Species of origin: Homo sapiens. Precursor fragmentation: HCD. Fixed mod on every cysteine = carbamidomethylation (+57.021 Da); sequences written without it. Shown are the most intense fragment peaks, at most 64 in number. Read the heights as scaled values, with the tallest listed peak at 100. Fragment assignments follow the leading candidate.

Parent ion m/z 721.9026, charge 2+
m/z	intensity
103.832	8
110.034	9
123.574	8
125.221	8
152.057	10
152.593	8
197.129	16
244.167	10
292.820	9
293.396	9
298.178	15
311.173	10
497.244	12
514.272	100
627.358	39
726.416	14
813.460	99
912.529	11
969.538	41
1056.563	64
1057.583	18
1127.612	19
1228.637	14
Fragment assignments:
| m/z | ion |
|---|---|
| 514.272 | y(4) |
| 627.358 | y(5) +L |
| 726.416 | y(6) +V |
| 813.460 | y(7) +S |
| 912.529 | y(8) +V |
| 969.538 | y(9) +G |
| 1056.563 | y(10) +S |
| 1127.612 | y(11) +A |
| 497.244 | y(4)-17 |
| 197.129 | b(2)-18 |
| 298.178 | b(3)-18 |
Proposed sequence: LTTASGVSVLPQNR (very strong)
Modified residues: none; Calculated mass: 1441.7889 Da; Matched intensity: 78%; Bond coverage: 8 of 13; Protein match: Secernin-1 (SCRN1, Q12765); Protein positions: 273-286; Protein's organism: Homo sapiens; Measured neutral mass: 1441.791 Da